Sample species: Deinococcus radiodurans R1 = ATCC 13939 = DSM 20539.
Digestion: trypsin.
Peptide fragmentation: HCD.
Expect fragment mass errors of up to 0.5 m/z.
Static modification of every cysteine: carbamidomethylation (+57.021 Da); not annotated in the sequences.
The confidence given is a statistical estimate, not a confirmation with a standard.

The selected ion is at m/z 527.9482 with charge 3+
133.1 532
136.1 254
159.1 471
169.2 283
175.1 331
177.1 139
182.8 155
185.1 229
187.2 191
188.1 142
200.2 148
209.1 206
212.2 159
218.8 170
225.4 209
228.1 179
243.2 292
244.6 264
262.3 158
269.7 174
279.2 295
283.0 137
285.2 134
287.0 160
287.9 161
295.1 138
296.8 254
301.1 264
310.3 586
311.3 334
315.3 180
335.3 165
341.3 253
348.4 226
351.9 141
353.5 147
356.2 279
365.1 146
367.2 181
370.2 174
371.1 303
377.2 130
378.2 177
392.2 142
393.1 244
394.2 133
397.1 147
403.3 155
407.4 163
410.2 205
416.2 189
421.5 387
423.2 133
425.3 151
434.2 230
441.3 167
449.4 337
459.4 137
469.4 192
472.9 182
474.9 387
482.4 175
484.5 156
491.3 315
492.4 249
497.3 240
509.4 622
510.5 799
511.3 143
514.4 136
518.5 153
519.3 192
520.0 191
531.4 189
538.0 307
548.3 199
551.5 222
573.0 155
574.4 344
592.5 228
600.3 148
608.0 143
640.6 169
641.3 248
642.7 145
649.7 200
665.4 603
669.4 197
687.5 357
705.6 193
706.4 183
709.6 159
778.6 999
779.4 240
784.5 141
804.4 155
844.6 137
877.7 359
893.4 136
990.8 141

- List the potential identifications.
  1) SAAGM[Oxidation]GTLVLNQLYK (confidence 0.99)

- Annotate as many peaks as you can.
  778.6  y6+
665.4  y5+
310.3  y2+
159.1  b2+
877.7  y7+
491.3  b6+
296.8  b7++
136.1  immonium Y
779.4  y6+ M+1
434.2  b5+
551.5  y4+
212.2  b3-H2O+ or y3++
353.5  b8++
990.8  y8+
459.4  b10++

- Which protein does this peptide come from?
  DNA gyrase subunit A (gyrA, Q9RT53), residues 305 to 319.

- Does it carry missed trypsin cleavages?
  None.